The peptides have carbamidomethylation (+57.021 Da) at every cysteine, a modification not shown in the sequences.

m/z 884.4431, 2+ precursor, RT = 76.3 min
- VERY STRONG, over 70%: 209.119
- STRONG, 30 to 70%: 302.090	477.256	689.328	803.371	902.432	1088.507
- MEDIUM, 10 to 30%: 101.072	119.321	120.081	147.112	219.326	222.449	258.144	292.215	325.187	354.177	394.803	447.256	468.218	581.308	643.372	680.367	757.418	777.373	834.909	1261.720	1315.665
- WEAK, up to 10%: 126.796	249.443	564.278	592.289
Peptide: VPQQNIWVNPDCGLK (0.99)
Mods: only the fixed ones | Formula: C78H122N22O23S | Theoretical neutral mass: 1766.8774 Da | Cleavages seen: 9 of 14 | Order not fixed by the main ion series: P2-Q3, N5-I6, P10-D11, C12-L14
Fragment annotation:
y9: 1088.507
y6: 689.328
y7: 803.371
y8: 902.432
y4: 477.256
b6: 680.367
y14²⁺: 834.909
y11: 1315.665
y1: 147.112
int. PQQ: 354.177
b3: 325.187
immonium Q: 101.072
y13-H2O²⁺: 777.373
int. PQQN: 468.218
y10-H2O²⁺: 592.289

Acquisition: Sample details: organism: Liquorilactobacillus hordei; strain: TMW 1.1822; material: whole culture cells; treatment: none (single culture); time: 10 hour; medium: water kefir medium. Digestion was done with trypsin. Note that the data were acquired on Q Exactive HF with HCD fragmentation.